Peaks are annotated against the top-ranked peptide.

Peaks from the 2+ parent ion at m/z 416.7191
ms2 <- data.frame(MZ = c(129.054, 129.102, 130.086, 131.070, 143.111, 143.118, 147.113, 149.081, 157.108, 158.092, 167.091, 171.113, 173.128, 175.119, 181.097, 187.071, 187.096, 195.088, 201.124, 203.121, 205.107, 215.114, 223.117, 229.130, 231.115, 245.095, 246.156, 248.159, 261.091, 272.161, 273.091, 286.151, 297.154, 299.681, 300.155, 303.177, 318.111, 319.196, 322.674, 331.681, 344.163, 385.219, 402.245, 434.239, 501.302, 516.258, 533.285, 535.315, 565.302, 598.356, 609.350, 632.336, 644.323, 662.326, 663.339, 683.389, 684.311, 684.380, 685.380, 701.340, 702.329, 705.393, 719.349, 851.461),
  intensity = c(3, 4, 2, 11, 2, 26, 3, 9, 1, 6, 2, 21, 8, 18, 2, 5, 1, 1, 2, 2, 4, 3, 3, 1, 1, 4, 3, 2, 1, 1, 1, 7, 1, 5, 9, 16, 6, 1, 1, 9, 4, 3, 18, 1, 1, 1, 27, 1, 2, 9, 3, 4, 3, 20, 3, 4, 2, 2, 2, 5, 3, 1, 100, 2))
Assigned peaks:
175.119 → y1 +R
246.156 → y2 +A
303.177 → y3 +G
402.245 → y4 +V
533.285 → y5 +M
662.326 → y6 +E
719.349 → y7 +G
171.113 → b2 +IG
300.155 → b3 +E
157.108 → y1-H2O
158.092 → y1-NH3
229.130 → y2-NH3
286.151 → y3-NH3
385.219 → y4-NH3
516.258 → y5-NH3
644.323 → y6-H2O
701.340 → y7-H2O
702.329 → y7-NH3
143.118 → a2
272.161 → a3
187.071 → int(GE)
203.121 → int(MV-CO)
231.115 → int(MV)
261.091 → int(EM)
318.111 → int(GEM)
Leading candidate: IGEMVGAR
Assignment confidence: 0.99
Close rivals: none
PTMs: none | Elemental formula: C34H61N11O11S | Error: -4.4 ppm | Intensity explained: 71% | Protein match: Nucleolar protein 56 (AXG93_2415s1090, A0A176VUP9) | Protein positions: 347-354 | Species: Marchantia polymorpha | Measured neutral mass: 831.424 Da

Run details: Taxon: Marchantia polymorpha. The proteins were cleaved with trypsin. Fragmentation: HCD; instrument: Orbitrap Exploris 480.